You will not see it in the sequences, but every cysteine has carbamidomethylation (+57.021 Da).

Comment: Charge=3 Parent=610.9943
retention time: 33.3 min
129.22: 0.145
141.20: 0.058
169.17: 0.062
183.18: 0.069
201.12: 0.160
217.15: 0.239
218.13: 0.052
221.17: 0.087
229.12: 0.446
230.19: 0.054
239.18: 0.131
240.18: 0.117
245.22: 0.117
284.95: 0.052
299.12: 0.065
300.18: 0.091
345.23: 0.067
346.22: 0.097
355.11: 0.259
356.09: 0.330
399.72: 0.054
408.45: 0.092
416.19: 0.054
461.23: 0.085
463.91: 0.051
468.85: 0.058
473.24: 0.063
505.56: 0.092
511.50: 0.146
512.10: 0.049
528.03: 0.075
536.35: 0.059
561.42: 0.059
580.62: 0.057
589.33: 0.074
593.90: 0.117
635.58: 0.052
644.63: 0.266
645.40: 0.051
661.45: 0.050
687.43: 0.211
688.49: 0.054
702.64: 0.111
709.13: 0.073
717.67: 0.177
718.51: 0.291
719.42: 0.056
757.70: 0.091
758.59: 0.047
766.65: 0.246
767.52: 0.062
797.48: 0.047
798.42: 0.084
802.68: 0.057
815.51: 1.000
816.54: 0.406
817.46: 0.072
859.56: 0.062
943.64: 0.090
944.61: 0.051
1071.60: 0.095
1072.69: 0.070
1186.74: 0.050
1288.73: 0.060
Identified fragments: 129.22 y1-H2O+ | 201.12 a2+ | 229.12 b2+ | 300.18 b3+ | 408.45 y8++ | 416.19 y3+ | 511.50 y14+++ | 536.35 y10++ | 593.90 y11++ | 644.63 y12++ | 661.45 y6+ | 717.67 y13++ | 718.51 y7+ | 719.42 y7+ isotope | 766.65 y14++ | 797.48 y8-H2O+ | 798.42 y8-NH3+ | 815.51 y8+ | 816.54 y8+ isotope | 859.56 y16++ | 943.64 y9+ | 944.61 y9+ isotope | 1071.60 y10+ | 1072.69 y10+ isotope | 1186.74 y11+
Possible sequences:
* LDAPFTDQKPGTSGLRK [99%]
PTMs: none | Molecular formula: C80H131N23O26 | Mass error: -1.4 ppm | Backbone bonds with an ion: 12 of 16 | Precursor neutral mass: 1829.961 Da

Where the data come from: Cleaved with trypsin. Measured on Orbitrap Fusion (HCD). Fragment masses are of low resolution, good to about 0.5 m/z.